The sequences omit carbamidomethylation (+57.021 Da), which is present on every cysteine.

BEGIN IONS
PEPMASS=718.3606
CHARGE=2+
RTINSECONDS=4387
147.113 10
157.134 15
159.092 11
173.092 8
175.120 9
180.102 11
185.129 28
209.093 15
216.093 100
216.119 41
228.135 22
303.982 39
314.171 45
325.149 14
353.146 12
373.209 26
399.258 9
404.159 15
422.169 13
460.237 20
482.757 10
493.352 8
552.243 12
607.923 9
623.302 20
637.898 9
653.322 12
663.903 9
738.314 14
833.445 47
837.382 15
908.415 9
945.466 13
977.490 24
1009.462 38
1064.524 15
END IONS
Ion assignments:
mz,ion
147.113,y1 +K
738.314,y5
837.382,y6 +V
908.415,y7 +A
1009.462,y8 +T
185.129,b2 +LA
314.171,b3 +E
945.466,y8-CH4SO
157.134,a2
159.092,W immonium
Peptide call: LAEITAVWEEM(+15.99)K, 99%
Formula: C64H102N14O21S | Calculated mass: 1434.7065 Da | Explained intensity: 27% | Source protein: Spectrin beta chain (sptbn1, A0AB13A3L2) | Species: Danio rerio | Neutral mass: 1434.707 Da | Residues the ladder does not order: L1-A2, W8-M11

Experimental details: The sample was sourced from Danio rerio. Conditions of this sample: material: photoreceptor outer segments (retina); genotype: wild type sibling; time: adult, 5 months; extract: sucrose gradient enriched outer segments. The peptides come from proteins digested with trypsin. MS instrument: Q Exactive HF | fragmentation: HCD.